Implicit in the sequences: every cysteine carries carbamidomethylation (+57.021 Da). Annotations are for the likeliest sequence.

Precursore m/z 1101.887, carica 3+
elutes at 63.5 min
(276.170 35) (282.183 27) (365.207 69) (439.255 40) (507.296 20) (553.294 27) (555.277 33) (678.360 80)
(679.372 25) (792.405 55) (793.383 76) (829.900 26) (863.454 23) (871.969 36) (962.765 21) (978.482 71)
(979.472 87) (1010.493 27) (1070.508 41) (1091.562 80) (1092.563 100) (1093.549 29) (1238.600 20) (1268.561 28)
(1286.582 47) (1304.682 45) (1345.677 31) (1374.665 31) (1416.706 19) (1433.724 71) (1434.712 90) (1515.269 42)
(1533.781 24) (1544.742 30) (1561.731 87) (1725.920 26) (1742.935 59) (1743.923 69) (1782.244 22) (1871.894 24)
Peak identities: 507.296 = y4 | 678.360 = y6 | 792.405 = y7 | 978.482 = y8 | 1091.562 = y9 | 1304.682 = y11 | 1433.724 = y12 | 1742.935 = y15 | 871.969 = y15^2 | 276.170 = b2 | 1345.677 = b13 | 1561.731 = b15 | 829.900 = b16^2 | 1416.706 = y12-NH3 | 1725.920 = y15-NH3 | 863.454 = y15-NH3^2 | 282.183 = internal PLA | 439.255 = internal EPLV | 555.277 = internal PLAGTD | 1092.563 = y9+i
Call: FKPLAGTDEASLDSEPLVENVLWNGNMTKK
How sure: high
Modified residues: none | Molecular formula: C146H231N37O48S | Monoisotopic mass: 3302.6493 Da | Share of listed intensity explained: 54% | Bond coverage: 11 of 29 | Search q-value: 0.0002 | Order not fixed by the main ion series: F1-K2, P3-D13, S14-E15, L17-V18, N20-V21, G25-N26, M27-K30

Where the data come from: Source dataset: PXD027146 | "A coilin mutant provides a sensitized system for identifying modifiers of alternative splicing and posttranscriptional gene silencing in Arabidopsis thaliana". The sample comes from Arabidopsis thaliana. The proteins had been digested by trypsin. The peptide ions were fragmented by HCD; the mass spectrometer was Q Exactive.